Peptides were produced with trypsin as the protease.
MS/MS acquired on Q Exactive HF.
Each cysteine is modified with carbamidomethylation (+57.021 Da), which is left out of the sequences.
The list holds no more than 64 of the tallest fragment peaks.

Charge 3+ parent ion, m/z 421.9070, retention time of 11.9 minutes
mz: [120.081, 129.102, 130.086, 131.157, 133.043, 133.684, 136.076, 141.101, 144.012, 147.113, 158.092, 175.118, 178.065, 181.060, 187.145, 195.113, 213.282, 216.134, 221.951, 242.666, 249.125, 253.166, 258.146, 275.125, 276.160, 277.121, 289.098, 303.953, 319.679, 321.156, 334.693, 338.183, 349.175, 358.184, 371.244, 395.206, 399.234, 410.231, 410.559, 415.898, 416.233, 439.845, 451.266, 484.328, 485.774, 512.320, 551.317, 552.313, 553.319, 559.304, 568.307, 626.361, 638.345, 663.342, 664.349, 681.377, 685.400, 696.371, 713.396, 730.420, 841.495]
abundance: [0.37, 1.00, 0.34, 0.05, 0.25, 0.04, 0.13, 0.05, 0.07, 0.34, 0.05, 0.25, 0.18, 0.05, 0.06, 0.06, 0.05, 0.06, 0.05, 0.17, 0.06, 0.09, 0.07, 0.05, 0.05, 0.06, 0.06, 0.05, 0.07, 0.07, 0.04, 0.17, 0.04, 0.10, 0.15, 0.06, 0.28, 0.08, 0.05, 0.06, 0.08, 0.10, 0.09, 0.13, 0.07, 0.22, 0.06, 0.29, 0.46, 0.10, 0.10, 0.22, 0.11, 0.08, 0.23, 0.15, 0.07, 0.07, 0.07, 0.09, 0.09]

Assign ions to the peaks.
y1 +K 147.113 | y2 +E 276.160 | y4 +KF 551.317 | y5 +S 638.345 | y5^2 319.679 | b3 +LRE 399.234 | b4 +L 512.320 | b5 +N 626.361 | b6 +S 713.396 | b7 +K 841.495 | b9^2 +FE 559.304 | y1-18 129.102 | y1-17 130.086 | y2-18 258.146 | b2-17 253.166 | b6-17 696.371 | b8-18^2 485.774 | a3 371.244 | a4 484.328 | a6 685.400 | parent-18^3 415.898 | parent-17^3 416.233 | imm(F) 120.081

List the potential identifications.
1. LRELNSKFEK: 0.99